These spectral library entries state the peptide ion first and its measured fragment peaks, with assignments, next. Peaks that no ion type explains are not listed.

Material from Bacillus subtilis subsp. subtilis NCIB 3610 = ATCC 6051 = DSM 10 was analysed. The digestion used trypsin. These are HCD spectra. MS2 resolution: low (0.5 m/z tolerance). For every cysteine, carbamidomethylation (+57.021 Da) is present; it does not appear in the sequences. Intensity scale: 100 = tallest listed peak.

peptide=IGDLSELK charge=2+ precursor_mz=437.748
242.2 3 y2-H2O
260.2 19 y2
286.1 12 b3
371.2 9 y3-H2O or a4
389.2 6 y3
476.2 15 y4
477.3 2 y4 13C
589.3 19 y5
590.3 4 y5 13C
597.2 3 b6-H2O
615.2 4 b6
704.3 22 y6
705.4 4 y6 13C
743.4 4 y7-H2O
761.4 100 y7
762.4 18 y7 13C
Confidence: secure

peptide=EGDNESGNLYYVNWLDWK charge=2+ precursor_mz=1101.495
284.1 26 b3-H2O
315.1 18 y2-H2O
333.2 100 y2
398.1 45 b4-H2O
416.2 26 b4
448.2 77 y3
449.3 26 y3 13C
527.1 61 b5-H2O
545.1 25 b5
561.2 52 y4
562.2 25 y4 13C
615.1 24 b6-NH3
747.3 44 y5
748.3 24 y5 13C
785.2 20 b8-H2O
786.2 28 b8-NH3
861.4 78 y6
960.3 33 y7
1123.5 56 y8
Confidence: secure

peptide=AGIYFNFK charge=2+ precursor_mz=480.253
242.0 16 b3
294.2 23 y2
391.2 11 y3-NH3
408.2 24 y3
538.1 6 y4-NH3
555.2 40 y4
556.2 11 y4 13C
718.3 100 y5
719.3 26 y5 13C
831.4 11 y6
888.3 15 y7
889.4 7 y7 13C
Confidence: secure